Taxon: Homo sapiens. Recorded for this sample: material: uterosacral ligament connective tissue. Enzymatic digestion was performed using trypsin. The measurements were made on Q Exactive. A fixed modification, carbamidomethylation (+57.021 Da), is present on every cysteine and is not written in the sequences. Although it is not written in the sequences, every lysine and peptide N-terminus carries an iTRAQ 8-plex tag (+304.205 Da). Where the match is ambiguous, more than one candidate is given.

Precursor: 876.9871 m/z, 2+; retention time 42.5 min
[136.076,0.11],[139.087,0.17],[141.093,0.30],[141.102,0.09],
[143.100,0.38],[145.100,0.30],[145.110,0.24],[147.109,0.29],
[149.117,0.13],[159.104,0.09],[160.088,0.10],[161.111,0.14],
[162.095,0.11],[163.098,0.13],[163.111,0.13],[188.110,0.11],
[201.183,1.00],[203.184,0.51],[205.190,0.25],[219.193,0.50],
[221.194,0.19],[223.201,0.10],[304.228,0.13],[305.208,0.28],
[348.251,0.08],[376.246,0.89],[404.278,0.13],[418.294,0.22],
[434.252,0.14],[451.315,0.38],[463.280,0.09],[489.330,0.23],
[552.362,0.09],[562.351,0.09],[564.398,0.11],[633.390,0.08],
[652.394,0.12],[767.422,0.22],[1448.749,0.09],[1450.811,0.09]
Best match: ALYDASFETK [99%]
Molecular formula: C66[13C]14H125N17[15N]2O24; Monoisotopic mass: 1751.9555 Da; Bonds covered: 6 of 9; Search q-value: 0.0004; Measured neutral mass: 1751.960 Da; Peptide ends: one end was not made by the enzyme
What each peak is: 451.315 is y_1; 552.362 is y_2; 376.246 is b_1; 489.330 is b_2; 652.394 is b_3; 767.422 is b_4; 348.251 is a_1; 136.076 is imm(Y); 305.208 is intact tag